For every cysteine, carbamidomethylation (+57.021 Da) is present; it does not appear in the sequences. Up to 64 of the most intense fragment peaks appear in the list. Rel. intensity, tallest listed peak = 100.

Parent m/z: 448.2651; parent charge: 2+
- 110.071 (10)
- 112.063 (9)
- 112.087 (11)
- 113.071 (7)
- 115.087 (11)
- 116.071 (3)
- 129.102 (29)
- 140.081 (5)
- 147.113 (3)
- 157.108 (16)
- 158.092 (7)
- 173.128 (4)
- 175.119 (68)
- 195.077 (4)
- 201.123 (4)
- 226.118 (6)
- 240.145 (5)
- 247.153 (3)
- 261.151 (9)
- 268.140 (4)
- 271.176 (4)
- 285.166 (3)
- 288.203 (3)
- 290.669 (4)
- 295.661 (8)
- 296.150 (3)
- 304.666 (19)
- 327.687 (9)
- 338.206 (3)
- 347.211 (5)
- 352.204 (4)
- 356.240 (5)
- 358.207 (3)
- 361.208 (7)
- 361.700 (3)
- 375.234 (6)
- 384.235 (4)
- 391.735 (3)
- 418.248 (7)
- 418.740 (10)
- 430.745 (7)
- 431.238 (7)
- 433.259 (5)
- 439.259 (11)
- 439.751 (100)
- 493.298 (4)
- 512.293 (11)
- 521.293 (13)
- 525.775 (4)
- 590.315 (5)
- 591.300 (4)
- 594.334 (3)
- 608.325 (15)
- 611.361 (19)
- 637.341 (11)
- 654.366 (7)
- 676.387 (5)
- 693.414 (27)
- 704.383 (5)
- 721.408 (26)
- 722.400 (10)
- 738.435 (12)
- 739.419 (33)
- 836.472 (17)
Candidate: RQVHSLR - 0.99
Mods: none
Explained intensity: 70%
Cleavages seen: 6 of 6
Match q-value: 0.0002
Protein: von Willebrand factor A domain-containing protein 8 (VWA8, A3KMH1)
Protein positions: 1649-1655
Organism: Homo sapiens
Annotation: 110.071 is Imm-H, 112.087 is Imm-R-NH3, 157.108 is y1-H2O+, 158.092 is y1-NH3+, 173.128 is internal SL-CO, 175.119 is y1+, 201.123 is internal SL, 261.151 is b4++, 268.140 is b2-NH3+, 271.176 is y2-NH3+, 285.166 is b2+, 288.203 is y2+, 295.661 is b5-H2O++, 296.150 is b5-NH3++, 304.666 is b5++, 352.204 is b6-H2O++, 356.240 is a3+, 358.207 is y3-NH3+, 361.208 is b6++, 361.700 is y6-NH3++, 375.234 is y3+, 384.235 is b3+, 439.259 is p-H2O++, 439.751 is p-NH3++, 493.298 is a4+, 512.293 is y4+, 521.293 is b4+, 590.315 is b5-H2O+, 591.300 is b5-NH3+, 594.334 is y5-NH3+, 608.325 is b5+, 611.361 is y5+, 693.414 is a6+, 704.383 is b6-NH3+, 721.408 is b6+, 739.419 is y6+

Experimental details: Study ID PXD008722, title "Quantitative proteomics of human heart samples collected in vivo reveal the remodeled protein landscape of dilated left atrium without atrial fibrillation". This one is from Homo sapiens. Sample conditions: material: right atrium biopsy; clinical group: mitral valve regurgitation; fraction: 9. Protease for the digest: trypsin. Measured on Q Exactive (HCD).